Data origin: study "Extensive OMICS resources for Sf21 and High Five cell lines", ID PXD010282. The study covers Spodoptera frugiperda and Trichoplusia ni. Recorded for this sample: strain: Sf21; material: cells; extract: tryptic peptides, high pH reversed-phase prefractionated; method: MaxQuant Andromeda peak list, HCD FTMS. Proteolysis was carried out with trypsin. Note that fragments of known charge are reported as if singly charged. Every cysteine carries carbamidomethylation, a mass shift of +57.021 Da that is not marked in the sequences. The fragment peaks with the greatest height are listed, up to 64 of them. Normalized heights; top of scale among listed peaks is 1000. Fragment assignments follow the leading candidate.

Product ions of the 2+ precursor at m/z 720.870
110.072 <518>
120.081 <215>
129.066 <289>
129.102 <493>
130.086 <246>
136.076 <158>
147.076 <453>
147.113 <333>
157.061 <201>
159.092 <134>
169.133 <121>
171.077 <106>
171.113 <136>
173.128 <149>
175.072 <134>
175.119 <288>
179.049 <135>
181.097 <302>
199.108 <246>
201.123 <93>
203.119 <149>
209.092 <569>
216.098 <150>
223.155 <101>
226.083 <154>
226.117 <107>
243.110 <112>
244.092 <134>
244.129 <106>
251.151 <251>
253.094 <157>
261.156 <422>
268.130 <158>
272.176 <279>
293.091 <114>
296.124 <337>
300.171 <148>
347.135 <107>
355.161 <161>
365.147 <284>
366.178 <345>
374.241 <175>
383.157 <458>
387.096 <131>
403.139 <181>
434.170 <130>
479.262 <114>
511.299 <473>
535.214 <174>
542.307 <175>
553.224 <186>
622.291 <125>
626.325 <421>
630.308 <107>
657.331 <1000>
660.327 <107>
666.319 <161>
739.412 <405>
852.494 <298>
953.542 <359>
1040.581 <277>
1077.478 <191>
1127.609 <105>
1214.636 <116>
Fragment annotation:
  110.07 immonium H
  129.10 y1-H2O
  130.09 y1-NH3
  147.11 y1
  199.11 a2
  209.09 b2-H2O
  244.13 y2-NH3
  261.16 y2
  296.12 b3-H2O
  366.18 int(IDH)
  374.24 y3
  383.16 b4-H2O
  479.26 int(LIDH)
  511.30 y4
  626.33 y5
  739.41 y6
  852.49 y7
  953.54 y8
  1040.58 y9
  1127.61 y10
  1214.64 y11
Assignment: EPSSSTLIDHLNK, very high
Modifications: none
Matched intensity: 46%
Observed mass: 1439.725 Da
Stretches of unproven order: E1-P2